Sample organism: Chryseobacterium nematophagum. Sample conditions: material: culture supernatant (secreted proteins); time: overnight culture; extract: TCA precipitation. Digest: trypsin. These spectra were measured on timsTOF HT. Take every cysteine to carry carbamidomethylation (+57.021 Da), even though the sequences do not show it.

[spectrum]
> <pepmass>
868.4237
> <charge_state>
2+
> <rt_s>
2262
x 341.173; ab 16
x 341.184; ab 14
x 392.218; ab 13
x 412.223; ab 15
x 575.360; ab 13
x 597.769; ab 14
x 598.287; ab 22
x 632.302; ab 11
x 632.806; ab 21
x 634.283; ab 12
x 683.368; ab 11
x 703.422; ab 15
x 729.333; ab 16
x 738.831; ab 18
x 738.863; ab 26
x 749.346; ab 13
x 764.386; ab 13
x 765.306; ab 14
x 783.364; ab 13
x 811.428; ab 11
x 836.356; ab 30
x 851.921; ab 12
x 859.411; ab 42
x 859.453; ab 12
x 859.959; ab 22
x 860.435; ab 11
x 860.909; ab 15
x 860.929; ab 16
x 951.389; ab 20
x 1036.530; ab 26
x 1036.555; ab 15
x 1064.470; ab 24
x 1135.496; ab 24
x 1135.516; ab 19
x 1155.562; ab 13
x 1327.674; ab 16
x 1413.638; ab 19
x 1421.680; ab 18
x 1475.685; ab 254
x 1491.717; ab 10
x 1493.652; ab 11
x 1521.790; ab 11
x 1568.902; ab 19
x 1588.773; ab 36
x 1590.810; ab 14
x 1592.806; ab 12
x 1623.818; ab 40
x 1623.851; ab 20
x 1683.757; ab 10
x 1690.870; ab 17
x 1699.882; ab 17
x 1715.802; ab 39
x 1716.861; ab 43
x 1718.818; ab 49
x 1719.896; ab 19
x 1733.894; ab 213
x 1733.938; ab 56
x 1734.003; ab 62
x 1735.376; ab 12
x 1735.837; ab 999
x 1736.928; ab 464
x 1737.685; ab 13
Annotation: 634.28 -> y6 | 765.31 -> y7 | 836.36 -> y8 | 951.39 -> y9 | 1064.47 -> y10 | 1135.50 -> y11 | 632.30 -> y12++ | 1475.69 -> y14 | 1588.77 -> y15 | 729.33 -> b14-NH3++ | 859.41 -> parent-H2O++ | 1735.84 -> parent
Proposed peptides:
#1 FLPDKAIDAMDEAGSR (prob. 0.99)
PTMs: none; Precursor error: +4.7 ppm; Cleavages seen: 9 of 15; From protein: ATP-dependent Clp protease ATP-binding subunit (D1631_03040, A0A3M7LEQ3); Protein positions: 408-423; Observed mass: 1734.833 Da